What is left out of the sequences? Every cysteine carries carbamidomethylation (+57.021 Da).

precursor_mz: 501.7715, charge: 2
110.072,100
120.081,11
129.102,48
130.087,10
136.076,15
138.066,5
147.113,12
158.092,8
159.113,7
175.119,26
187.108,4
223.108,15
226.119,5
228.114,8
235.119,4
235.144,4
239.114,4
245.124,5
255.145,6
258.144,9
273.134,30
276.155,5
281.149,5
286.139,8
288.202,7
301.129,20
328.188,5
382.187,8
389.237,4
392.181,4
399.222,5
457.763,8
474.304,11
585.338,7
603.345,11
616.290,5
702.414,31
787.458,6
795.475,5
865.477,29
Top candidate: HYVEVLSR
Probability correct: 99%
Mods: none
Monoisotopic mass: 1001.5294 Da
Precursor error: -1.0 ppm
Explained intensity: 59%
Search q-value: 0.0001
From protein: DNA replication licensing factor MCM7 (MCM7, Q7SD07)
Position in protein: 126-133
Observed mass: 1001.528 Da
Assignments: 110.072 [immonium H] | 702.414 [y6] | 273.134 [a2] | 865.477 [y7] | 175.119 [y1] | 301.129 [b2] | 136.076 [immonium Y] | 603.345 [y5] | 474.304 [y4] | 382.187 [b3-H2O] | 158.092 [y1-NH3] | 585.338 [y5-H2O] | 328.188 [internal VEV] | 245.124 [y2-NH3] | 392.181 [internal YVE]

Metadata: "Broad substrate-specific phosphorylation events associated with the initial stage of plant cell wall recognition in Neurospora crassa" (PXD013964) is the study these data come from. The biological source of the sample is Neurospora crassa. Experimental condition: strain: FGSC 2489; genotype: wild type; medium: Vogel's salts, pre-grown on 2% sucrose; treatment: glucomannodextrins; dose: 2 mM; time: 2 minute. Protease: trypsin. Measurements were performed with Q Exactive as the instrument.